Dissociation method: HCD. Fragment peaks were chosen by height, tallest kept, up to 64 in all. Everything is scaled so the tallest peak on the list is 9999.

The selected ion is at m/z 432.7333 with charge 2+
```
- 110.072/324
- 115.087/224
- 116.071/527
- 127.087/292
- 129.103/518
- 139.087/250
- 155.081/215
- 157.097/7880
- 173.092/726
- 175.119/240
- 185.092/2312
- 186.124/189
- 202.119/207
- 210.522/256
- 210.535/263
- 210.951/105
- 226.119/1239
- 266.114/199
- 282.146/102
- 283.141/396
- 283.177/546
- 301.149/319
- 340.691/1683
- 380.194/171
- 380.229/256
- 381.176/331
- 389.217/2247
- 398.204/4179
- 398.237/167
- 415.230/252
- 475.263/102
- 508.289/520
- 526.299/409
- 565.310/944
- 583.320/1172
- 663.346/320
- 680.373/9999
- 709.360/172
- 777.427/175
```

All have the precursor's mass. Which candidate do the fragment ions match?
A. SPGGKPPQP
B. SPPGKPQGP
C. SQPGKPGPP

B, SPPGKPQGP.

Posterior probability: 0.99
Assigned peaks: 116.071 = y1+ | 173.092 = y2+ | 301.149 = y3+ | 398.204 = y4+ | 526.299 = y5+ | 583.320 = y6+ | 680.373 = y7+ | 340.691 = y7++ | 777.427 = y8+ | 389.217 = y8++ | 185.092 = b2+ | 282.146 = b3+ | 155.081 = y2-H2O+ | 283.141 = y3-H2O+ | 380.194 = y4-H2O+ | 381.176 = y4-NH3+ | 663.346 = y7-NH3+ | 157.097 = a2+ | 186.124 = GK internal | 226.119 = PQ internal | 283.177 = PGK internal | 380.229 = PPGK internal | 508.289 = PGKPQ internal | 565.310 = PGKPQG internal